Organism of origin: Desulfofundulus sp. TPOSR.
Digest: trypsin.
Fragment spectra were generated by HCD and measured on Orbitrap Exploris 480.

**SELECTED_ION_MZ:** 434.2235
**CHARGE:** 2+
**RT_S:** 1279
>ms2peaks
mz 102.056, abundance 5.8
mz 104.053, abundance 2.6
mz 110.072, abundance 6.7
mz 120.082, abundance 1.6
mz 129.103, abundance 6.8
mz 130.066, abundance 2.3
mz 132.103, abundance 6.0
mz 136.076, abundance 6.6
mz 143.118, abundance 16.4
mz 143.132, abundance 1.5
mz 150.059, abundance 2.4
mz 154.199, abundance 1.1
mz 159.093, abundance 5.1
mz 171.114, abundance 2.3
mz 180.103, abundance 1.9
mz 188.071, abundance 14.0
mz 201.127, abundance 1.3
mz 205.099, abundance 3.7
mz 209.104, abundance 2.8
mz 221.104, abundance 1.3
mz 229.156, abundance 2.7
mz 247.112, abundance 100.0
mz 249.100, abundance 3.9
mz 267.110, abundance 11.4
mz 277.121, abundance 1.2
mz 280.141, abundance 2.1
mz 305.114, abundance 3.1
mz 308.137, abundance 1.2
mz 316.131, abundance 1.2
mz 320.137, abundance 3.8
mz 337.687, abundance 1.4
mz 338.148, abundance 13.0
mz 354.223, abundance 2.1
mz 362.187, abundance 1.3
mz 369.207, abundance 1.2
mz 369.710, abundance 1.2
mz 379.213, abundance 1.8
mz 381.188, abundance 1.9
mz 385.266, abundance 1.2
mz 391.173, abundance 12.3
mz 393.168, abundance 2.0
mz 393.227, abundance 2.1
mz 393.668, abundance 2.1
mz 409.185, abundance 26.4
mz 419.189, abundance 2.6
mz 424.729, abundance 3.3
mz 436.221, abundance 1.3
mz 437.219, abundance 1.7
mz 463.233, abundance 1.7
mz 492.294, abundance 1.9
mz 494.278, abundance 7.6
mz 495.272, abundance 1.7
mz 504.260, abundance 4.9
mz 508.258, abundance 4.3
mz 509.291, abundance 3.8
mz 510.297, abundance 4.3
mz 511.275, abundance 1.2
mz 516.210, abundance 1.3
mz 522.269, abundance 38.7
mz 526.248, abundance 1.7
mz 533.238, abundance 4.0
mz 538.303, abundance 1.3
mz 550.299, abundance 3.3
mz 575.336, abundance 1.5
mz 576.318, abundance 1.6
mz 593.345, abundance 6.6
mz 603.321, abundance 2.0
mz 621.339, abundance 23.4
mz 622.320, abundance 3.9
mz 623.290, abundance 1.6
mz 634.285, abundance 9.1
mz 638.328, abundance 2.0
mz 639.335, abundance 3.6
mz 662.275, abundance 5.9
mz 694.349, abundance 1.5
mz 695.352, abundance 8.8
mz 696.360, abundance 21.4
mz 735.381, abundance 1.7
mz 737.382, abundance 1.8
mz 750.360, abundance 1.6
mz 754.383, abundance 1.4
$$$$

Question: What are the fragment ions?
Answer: {"y2": 247.112, "b5": 522.269, "b4": 409.185, "b6": 621.339, "b3": 338.148, "b4-H2O": 391.173, "b2": 267.110, "a5": 494.278, "imm(H)": 110.072, "a6": 593.345, "a1": 102.056, "b5-H2O": 504.260, "b2-H2O": 249.100, "b3-H2O": 320.137, "b4²⁺": 205.099, "internal HA": 209.104, "imm(M)": 104.053, "y1": 150.059, "internal HAA": 280.141, "internal HAAL": 393.227, "b6-H2O": 603.321, "a4": 381.188}

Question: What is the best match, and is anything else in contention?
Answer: {"EHAALVPM": 0.90}

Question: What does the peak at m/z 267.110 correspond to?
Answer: It is b2 at m/z 267.110: the first 2 residues (EH), charge 1+.